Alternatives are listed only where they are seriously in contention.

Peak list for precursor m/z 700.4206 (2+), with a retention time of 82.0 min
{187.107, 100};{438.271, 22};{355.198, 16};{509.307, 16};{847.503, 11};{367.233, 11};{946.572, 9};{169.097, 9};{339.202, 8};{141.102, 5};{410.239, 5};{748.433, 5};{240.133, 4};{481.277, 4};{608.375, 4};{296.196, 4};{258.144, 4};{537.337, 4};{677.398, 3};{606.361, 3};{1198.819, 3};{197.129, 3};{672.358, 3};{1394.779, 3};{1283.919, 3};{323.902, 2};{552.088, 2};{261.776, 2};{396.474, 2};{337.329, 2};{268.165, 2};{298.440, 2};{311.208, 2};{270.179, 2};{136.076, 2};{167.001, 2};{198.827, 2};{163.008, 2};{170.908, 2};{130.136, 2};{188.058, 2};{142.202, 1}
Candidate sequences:
* APVVAAPAAVVVPAPA, probability 99%
Mods: none | Calculated mass: 1398.8235 Da | Backbone bonds with an ion: 13 of 15 | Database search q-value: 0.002 | From protein: Antenna complex alpha/beta subunit domain-containing protein (THSYN_31120, A0A2K8UJJ5) | Protein positions: 100-115 | Residues the ladder does not order: A1-P2, P15-A16
Fragment matches:
- 187.107: y2
- 438.271: b5
- 355.198: y4
- 509.307: b6
- 847.503: b10
- 367.233: b4
- 946.572: b11
- 169.097: b2
- 339.202: internal-VAAP
- 141.102: a2
- 748.433: b9
- 240.133: y3-18
- 296.196: internal-PVV
- 258.144: y3
- 537.337: internal-PAAVVV
- 677.398: b8
- 606.361: b7
- 197.129: internal-PV
- 268.165: b3
- 270.179: internal-VVA

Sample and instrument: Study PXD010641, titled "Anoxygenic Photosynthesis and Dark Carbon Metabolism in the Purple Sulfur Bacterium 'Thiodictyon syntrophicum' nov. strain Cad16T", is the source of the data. Material from Candidatus Thiodictyon syntrophicum str. Cad16 was analysed. Peptides were generated by digestion with trypsin. The instrument was Q Exactive, and the fragmentation method was HCD.